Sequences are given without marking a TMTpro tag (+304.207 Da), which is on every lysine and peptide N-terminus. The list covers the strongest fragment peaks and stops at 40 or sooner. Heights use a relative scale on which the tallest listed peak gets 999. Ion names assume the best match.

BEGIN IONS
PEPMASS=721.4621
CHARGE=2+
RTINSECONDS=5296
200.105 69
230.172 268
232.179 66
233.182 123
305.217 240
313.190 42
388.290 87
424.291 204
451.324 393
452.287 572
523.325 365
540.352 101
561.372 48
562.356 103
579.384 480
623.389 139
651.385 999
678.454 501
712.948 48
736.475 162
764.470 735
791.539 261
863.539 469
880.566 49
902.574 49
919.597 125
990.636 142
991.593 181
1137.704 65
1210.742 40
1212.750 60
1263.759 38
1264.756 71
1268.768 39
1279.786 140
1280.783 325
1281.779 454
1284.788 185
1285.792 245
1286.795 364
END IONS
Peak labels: 451.324 is y1+ +K; 579.384 is y2+ +Q; 678.454 is y3+ +V; 791.539 is y4+ +I; 919.597 is y5+ +Q; 990.636 is y6+ +A; 452.287 is b1+ +F; 523.325 is b2+ +A; 651.385 is b3+ +Q; 764.470 is b4+ +I; 863.539 is b5+ +V; 991.593 is b6+ +Q; 561.372 is y2-H2O+; 562.356 is y2-NH3+; 902.574 is y5-NH3+; 424.291 is a1+; 623.389 is a3+; 736.475 is a4+; 712.948 is precursor-NH3++; 200.105 is internal-AQ; 313.190 is internal-AQI; 305.217 is tag ion
Sequence: FAQIVQK
Conf.: 99%
PTMs: only the fixed ones
Formula: C55[13C]14H114N12[15N]4O16
Calculated monoisotopic mass: 1440.8950 Da
Precursor mass error: +10.2 ppm
Matched intensity: 70%
Bonds covered: 6 of 6
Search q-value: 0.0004
Protein match: Mitochondrial import inner membrane translocase subunit Tim8 B (Timm8b, P62077)
Residues: 74-80
Stretches of unproven order: none

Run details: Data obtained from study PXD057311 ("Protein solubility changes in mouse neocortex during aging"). Sampled organism(s): Mus musculus. Conditions of this sample: run type: fraction series; material: neocortex; fraction: basic pH fraction 30. Digestion protease: trypsin. The fragmentation method was HCD, and the measurements were made on Orbitrap Exploris 480.